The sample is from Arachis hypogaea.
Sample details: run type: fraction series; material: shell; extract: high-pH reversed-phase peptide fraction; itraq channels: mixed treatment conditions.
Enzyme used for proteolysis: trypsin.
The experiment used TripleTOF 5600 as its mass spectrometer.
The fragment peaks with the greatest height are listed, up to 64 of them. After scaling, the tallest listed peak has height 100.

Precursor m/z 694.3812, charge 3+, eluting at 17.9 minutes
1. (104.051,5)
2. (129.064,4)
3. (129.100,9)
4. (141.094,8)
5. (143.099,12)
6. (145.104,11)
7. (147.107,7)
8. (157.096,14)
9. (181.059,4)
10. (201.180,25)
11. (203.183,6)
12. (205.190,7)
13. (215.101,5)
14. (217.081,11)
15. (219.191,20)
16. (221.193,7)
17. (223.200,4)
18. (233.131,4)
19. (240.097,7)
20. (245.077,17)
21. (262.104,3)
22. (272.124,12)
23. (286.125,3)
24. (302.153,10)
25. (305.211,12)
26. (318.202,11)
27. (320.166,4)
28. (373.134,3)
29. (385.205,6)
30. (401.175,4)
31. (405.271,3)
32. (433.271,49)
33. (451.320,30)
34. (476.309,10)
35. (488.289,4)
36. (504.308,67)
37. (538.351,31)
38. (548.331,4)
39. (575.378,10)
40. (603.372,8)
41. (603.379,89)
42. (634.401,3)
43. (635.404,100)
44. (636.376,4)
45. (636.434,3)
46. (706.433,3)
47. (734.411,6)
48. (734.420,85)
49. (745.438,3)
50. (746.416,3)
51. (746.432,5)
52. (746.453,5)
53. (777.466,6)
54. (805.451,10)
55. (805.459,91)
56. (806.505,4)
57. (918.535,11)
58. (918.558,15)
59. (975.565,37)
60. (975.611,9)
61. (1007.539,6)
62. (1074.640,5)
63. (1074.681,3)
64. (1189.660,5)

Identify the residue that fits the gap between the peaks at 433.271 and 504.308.
The separation is 71.037, consistent with alanine (A) at residue mass 71.037.

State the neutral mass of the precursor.
With 1.00728 as the proton mass, (m/z − 1.00728) × 3 = 2080.122 Da.

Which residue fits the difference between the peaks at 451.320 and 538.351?
Gap: 87.031 | Match: serine (S) | Residue mass: 87.032

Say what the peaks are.
  451.320 y1 +K[+304.2054]
  538.351 y2 +S
  635.404 y3 +P
  318.202 y3^2
  1007.539 y6 +DEQ
  433.271 b1 +[+304.2054]-Q
  504.308 b2 +A
  603.379 b3 +V
  734.420 b4 +M
  805.451 b5 +A
  918.535 b6 +I
  975.565 b7 +G
  1074.640 b8 +V
  1189.660 b9 +D
  746.432 y4-17
  405.271 a1
  476.309 a2
  575.378 a3
  777.466 a5
  157.096 int. GV
  215.101 int. VD
  217.081 int. DE-28
  245.077 int. DE
  272.124 int. GVD
  302.153 int. AVM
  373.134 int. DEQ
  104.051 Imm-M

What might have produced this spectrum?
[+304.2054]-QAVMAIGVDEQPSK[+304.2054] (confidence 0.99)

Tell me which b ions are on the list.
b1, b2, b3, b4, b5, b6, b7, b8 and b9.